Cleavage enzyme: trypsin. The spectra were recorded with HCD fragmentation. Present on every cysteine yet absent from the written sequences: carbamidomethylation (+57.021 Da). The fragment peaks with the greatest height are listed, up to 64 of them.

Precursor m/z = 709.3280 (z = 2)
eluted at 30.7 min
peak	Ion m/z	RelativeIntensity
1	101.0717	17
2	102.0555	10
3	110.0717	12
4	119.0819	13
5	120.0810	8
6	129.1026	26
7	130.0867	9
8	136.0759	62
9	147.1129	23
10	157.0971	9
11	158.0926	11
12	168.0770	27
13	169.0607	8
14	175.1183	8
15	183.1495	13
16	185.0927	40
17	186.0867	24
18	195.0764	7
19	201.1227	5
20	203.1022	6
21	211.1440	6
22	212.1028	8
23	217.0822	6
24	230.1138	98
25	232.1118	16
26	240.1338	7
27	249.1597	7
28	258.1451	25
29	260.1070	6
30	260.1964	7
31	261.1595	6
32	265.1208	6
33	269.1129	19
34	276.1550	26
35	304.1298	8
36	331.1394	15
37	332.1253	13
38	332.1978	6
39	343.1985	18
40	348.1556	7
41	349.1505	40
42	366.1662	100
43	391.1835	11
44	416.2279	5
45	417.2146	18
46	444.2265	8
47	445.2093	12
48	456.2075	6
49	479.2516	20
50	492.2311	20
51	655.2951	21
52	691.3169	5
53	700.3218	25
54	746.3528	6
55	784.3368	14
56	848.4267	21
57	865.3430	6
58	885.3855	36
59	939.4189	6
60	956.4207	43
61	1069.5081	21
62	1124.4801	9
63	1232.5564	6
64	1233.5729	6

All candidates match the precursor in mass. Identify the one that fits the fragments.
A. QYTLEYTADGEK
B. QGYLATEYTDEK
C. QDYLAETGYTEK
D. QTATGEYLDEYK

The peptide is QGYLATEYTDEK (B). Ion matches (b and y): 2 for A, 12 for B, 2 for C and 2 for D.

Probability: 99%
Ions assigned:
147.1129,y1
276.1550,y2
391.1835,y3
492.2311,y4
655.2951,y5
784.3368,y6
885.3855,y7
956.4207,y8
1069.5081,y9
1232.5564,y10
186.0867,b2
349.1505,b3
129.1026,y1-H2O
130.0867,y1-NH3
258.1451,y2-H2O
168.0770,b2-H2O
169.0607,b2-NH3
331.1394,b3-H2O
332.1253,b3-NH3
444.2265,b4-H2O
445.2093,b4-NH3
1124.4801,b10-H2O
101.0717,a1
158.0926,a2
700.3218,precursor-H2O++
217.0822,int TD
265.1208,int YT
102.0555,imm(E)
136.0759,imm(Y)